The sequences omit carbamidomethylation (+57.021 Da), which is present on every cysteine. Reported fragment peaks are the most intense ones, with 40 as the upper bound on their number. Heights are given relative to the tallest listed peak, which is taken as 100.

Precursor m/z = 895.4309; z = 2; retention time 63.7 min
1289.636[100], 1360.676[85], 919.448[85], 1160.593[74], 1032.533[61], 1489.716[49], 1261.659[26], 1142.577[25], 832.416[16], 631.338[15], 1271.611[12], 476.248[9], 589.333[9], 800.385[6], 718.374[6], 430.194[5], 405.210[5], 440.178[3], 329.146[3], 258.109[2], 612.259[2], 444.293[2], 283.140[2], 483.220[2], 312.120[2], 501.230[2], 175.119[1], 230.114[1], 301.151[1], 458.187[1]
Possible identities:
1) ATQQ[Deamidated]AEQLSNELATER - 0.99
PTMs: deamidation on Q4 | Explained intensity: 90% | Bond coverage: 12 of 15 | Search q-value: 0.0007 | Protein's organism: Homo sapiens | Order not shown by the fragments: A1-Q3, T14-E15
Peaks accounted for:
1289.636[100] y11, 1360.676[85] y12, 919.448[85] y8, 1160.593[74] y10, 1032.533[61] y9, 1489.716[49] y13, 1261.659[26] ?, 1142.577[25] y10-H2O, 832.416[16] y7, 631.338[15] ?, 1271.611[12] ?, 476.248[9] y4, 589.333[9] y5, 800.385[6] y14-H2O++, 718.374[6] y6, 430.194[5] b4, 405.210[5] y3, 440.178[3] ?, 329.146[3] int(QQ[Deamidated]A), 258.109[2] int(QQ[Deamidated]), 612.259[2] b6-H2O, 444.293[2] ?, 283.140[2] b3-H2O, 483.220[2] b5-H2O, 312.120[2] ?, 501.230[2] b5, 175.119[1] y1, 230.114[1] int(TQ), 301.151[1] b3, 458.187[1] int(QQ[Deamidated]AE)

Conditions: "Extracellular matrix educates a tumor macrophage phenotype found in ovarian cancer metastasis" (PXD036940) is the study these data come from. Sample origin: Homo sapiens. Sample details: clinical group: ovarian cancer metastasis; extract: ECM enrichment, urea solubilization, trypsin digest. Proteins were digested with trypsin. Data were collected on Q Exactive.